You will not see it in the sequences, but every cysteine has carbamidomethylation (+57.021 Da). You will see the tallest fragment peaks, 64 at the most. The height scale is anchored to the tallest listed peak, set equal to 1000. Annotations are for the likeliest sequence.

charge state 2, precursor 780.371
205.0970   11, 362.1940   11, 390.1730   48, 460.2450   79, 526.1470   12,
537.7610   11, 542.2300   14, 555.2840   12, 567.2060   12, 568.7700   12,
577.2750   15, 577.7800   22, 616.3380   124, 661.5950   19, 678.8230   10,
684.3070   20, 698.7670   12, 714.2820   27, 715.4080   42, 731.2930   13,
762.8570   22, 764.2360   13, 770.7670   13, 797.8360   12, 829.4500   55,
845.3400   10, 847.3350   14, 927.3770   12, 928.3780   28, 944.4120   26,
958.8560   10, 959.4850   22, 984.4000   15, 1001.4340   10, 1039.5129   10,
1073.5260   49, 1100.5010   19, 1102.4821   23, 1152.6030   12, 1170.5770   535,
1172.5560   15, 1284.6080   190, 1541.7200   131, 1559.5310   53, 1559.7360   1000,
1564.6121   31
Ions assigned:
| m/z | ion |
|---|---|
| 1559.7360 | p |
| 1170.5770 | y11 |
| 1284.6080 | y12 |
| 616.3380 | y6 |
| 460.2450 | y4 |
| 829.4500 | y8 |
| 1073.5260 | y10 |
| 390.1730 | b4 |
| 715.4080 | y7 |
| 714.2820 | b7-NH3 |
| 944.4120 | b9 |
| 1100.5010 | b11 |
| 984.4000 | b10-NH3 |
| 577.2750 | y11-NH3++ |
| 731.2930 | b7 |
| 927.3770 | b9-NH3 |
| 205.0970 | b2 |
| 1001.4340 | b10 |
| 845.3400 | b8 |
Sequence: GFANPDENVGVEVGR (99%)
Modified residues: none
Matched intensity: 80%
Backbone bonds with an ion: 9 of 14
Taxon: Periconia digitata

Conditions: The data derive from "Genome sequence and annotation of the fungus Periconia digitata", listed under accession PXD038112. Sample: Periconia digitata. Sample details: strain: Y3 (CNCM I-4278); material: mycelium. The protease here was trypsin. MS used: timsTOF Pro.